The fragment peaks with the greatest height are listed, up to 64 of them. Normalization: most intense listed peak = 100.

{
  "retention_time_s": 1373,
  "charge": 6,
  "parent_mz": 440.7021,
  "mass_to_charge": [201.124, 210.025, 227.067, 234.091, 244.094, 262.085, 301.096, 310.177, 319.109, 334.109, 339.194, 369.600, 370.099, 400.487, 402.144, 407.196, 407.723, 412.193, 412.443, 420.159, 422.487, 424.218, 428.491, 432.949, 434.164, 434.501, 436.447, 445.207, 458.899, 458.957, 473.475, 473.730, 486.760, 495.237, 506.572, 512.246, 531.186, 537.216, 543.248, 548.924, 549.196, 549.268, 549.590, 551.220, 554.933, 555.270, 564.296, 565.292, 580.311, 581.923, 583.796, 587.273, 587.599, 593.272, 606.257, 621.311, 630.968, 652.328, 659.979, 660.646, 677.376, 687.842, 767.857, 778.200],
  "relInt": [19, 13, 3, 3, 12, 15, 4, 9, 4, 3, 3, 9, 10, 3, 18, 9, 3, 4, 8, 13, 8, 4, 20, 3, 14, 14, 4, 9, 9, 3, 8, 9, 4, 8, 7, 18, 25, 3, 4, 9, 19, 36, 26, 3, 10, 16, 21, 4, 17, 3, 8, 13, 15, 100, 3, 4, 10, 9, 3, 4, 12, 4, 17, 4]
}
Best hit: C[Carbamidomethyl]TGTELSLDQC[Carbamidomethyl]AHH[Carbamidomethyl]GTHITC[Carbamidomethyl]KR
Certainty: weak
Other contenders: C[Carbamidomethyl]TGTELSLDQC[Carbamidomethyl]AHHGTH[Carbamidomethyl]ITC[Carbamidomethyl]KR [very weak]; C[Carbamidomethyl]TGTELSLDQC[Carbamidomethyl]AH[Carbamidomethyl]HGTHITC[Carbamidomethyl]KR [very weak]
Marked peaks for the first candidate: int. LS (201.124); a2+ (234.091); int. DQ (244.094); b2+ (262.085); b3-H2O+ (301.096); b3+ (319.109); y5++ (339.194); b4-H2O+ (402.144); y6++ (407.723); b4+ (420.159); y11+++ (458.899); y8++ (486.760); y12+++ (512.246); b5-H2O+ (531.186); b5+ (549.196); y13+++ (554.933); y13+++ M+1 (555.270); y4+ (564.296); y9++ (583.796); y14+++ (593.272); y15+++ (630.968); y10++ (652.328); y16+++ (659.979); y5+ (677.376); y11++ (687.842); y12++ (767.857)

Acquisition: Sample from Homo sapiens. For digestion, trypsin was used. These are HCD spectra.